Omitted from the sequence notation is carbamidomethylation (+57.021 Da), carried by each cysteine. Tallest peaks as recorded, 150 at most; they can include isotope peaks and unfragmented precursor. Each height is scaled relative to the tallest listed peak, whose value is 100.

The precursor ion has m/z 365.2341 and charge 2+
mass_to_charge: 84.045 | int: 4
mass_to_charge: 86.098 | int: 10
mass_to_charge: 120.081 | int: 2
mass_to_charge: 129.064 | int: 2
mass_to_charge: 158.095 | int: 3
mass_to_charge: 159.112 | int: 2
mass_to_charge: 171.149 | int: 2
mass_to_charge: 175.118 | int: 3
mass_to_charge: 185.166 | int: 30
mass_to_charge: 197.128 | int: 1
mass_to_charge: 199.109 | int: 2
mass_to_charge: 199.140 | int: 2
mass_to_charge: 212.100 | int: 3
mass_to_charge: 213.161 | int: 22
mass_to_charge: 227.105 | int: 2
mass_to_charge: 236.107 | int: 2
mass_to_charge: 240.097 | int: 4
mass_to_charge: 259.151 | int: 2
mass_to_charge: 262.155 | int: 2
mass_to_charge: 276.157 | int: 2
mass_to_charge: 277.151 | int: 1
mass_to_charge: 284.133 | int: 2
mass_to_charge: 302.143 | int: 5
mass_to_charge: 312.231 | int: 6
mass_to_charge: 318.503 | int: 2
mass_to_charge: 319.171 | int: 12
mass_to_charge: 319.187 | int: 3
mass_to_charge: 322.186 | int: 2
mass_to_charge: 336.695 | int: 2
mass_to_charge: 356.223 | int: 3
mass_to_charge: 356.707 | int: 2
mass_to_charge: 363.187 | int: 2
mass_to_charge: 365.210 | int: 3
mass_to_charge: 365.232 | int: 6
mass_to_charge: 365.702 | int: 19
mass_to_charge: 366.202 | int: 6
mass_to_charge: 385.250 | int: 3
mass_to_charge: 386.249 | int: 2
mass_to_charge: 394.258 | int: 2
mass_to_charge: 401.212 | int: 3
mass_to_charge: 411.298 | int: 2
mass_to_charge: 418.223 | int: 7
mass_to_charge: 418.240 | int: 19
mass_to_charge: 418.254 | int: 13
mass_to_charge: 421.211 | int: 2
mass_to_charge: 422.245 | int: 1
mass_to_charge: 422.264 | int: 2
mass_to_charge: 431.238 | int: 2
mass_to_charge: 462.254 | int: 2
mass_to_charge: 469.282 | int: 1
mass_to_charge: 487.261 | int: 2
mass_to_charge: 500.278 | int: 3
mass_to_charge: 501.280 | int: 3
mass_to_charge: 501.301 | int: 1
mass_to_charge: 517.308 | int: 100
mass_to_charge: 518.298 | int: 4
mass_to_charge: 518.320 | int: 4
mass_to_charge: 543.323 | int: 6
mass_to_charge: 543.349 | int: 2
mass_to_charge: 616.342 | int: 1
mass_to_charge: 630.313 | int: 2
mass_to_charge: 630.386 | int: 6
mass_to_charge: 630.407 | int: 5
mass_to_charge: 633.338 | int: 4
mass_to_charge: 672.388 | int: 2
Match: VIVVGSR, 0.99
PTMs: none; Elemental formula: C32H60N10O9; Explained intensity: 61%
Fragment annotation: 517.308 = y_5+; 185.166 = a_2+; 213.161 = b_2+; 418.240 = y_4+; 319.171 = y_3+; 86.098 = imm L/I; 630.386 = y_6+; 312.231 = b_3+; 365.232 = precursor++; 302.143 = y_3-NH3+; 175.118 = y_1+; 158.095 = y_1-NH3+; 401.212 = y_4-NH3+; 500.278 = y_5-NH3+; 356.223 = precursor-H2O++; 262.155 = y_2+; 411.298 = b_4+

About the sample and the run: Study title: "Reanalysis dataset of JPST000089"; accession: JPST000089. The biological material was derived from Homo sapiens. Experimental condition: strain: TIG-120; material: dermal fibroblast cells. Cleaved with trypsin. Measured on TripleTOF 5600.